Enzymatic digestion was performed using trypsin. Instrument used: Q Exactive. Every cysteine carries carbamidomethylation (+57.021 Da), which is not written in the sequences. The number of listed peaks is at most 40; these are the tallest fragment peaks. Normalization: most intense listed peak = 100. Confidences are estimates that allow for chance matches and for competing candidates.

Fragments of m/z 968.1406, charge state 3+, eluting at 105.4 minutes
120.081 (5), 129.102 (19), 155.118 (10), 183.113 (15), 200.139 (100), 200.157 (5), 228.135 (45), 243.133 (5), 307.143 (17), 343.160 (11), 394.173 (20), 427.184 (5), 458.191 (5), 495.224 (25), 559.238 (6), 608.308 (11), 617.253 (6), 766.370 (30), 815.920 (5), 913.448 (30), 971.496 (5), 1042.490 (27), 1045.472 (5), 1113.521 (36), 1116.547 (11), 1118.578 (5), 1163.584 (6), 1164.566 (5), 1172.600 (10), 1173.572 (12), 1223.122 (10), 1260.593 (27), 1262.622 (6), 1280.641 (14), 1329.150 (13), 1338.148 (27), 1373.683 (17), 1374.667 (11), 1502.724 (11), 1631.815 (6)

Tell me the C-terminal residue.
K (lysine).

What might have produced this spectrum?
NLDDTIDDEKLKELFAEFGTITSCK
How sure: 99%
Also possible: nothing close

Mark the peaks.
120.081,immonium F
129.102,y1-H2O
200.139,a2
228.135,b2
243.133,int. EL
307.143,y2
343.160,b3
394.173,y3
458.191,b4
495.224,y4
559.238,b5
608.308,y5
766.370,y7
815.920,y14^2
913.448,y8
1042.490,y9
1113.521,y10
1163.584,y20-H2O^2
1172.600,y20^2
1223.122,y21^2
1260.593,y11
1280.641,y22^2
1329.150,y23-H2O^2
1338.148,y23^2
1373.683,y12
1502.724,y13

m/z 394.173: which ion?
Identity of m/z 394.173: y3 - the last 3 residues (SCK), charge 1+.

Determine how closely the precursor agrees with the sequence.
The m/z should be 968.1391 in theory, so the error is +1.6 ppm.

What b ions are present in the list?
b2, b3, b4 and b5.